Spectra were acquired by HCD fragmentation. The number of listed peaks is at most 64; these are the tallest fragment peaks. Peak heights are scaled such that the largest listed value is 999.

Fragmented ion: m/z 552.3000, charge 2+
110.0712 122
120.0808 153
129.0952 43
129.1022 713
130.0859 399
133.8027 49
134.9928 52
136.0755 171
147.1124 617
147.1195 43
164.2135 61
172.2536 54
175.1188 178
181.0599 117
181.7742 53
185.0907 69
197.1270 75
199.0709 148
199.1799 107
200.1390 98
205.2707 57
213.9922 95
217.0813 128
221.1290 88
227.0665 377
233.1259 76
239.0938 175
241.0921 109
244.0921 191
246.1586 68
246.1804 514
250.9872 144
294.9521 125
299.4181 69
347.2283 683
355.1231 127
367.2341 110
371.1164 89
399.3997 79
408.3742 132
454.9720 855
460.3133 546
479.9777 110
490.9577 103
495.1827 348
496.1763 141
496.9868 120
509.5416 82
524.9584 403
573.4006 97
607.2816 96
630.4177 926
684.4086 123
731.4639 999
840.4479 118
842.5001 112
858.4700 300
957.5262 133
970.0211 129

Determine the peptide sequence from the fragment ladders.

The precursor at m/z 552.3000, charge 2+, has a neutral mass of 1102.585 Da.

The y-ion series, read from the C-terminus, with a start of 19.018 (water plus a proton):
y1 147.1124: +128.0946 = K
y2 246.1804: +99.0680 = V
y3 347.2283: +101.0479 = T
y4 460.3133: +113.0850 = L/I
y5 573.4006: +113.0873 = L/I
y6 630.4177: +57.0171 = G
y7 731.4639: +101.0462 = T
Last y ion to MH+: 372.13 = a gap, left open

The steps fix (372.13 Da)TGLLTVK, where a mass stands for residues that they leave open. L is written for L/I.

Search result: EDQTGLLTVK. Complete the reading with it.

The gap of 372.13 is EDQ, calculated 372.128.
The peptide's calculated mass is 1102.587 Da.

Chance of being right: 0.99
Peak identities: {"y1-18": 129.1022, "y1-17": 130.0859, "y1": 147.1124, "a2": 217.0813, "b2-18": 227.0665, "internal-DQ": 244.0921, "y2": 246.1804, "y3": 347.2283, "b3-18": 355.1231, "y4": 460.3133, "y5": 573.4006, "y6": 630.4177, "y7": 731.4639, "y8-17": 842.5001, "y9-17": 957.5262}